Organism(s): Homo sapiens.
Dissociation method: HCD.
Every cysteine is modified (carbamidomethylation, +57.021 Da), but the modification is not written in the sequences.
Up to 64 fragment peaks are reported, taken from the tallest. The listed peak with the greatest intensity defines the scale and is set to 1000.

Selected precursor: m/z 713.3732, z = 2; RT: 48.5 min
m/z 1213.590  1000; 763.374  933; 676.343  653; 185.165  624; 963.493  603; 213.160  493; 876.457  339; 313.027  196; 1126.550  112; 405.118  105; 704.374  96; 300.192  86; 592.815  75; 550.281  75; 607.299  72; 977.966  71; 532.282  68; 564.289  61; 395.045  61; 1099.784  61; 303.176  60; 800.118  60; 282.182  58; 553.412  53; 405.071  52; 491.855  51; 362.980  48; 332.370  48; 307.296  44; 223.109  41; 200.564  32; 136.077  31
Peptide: VISYSLSPFEQR (very high, 99%)
Modifications: none | Chemical formula: C65H100N16O20 | Intensity explained: 83% | Measured neutral mass: 1424.732 Da
Ion assignments: 136.077 -> Y immonium; 185.165 -> a(2); 213.160 -> b(2); 282.182 -> b(3)-H2O; 300.192 -> b(3); 303.176 -> y(2); 532.282 -> b(5)-H2O; 550.281 -> b(5); 607.299 -> y(10)²⁺; 676.343 -> y(5); 704.374 -> precursor-H2O²⁺; 763.374 -> y(6); 876.457 -> y(7); 963.493 -> y(8); 1126.550 -> y(9); 1213.590 -> y(10)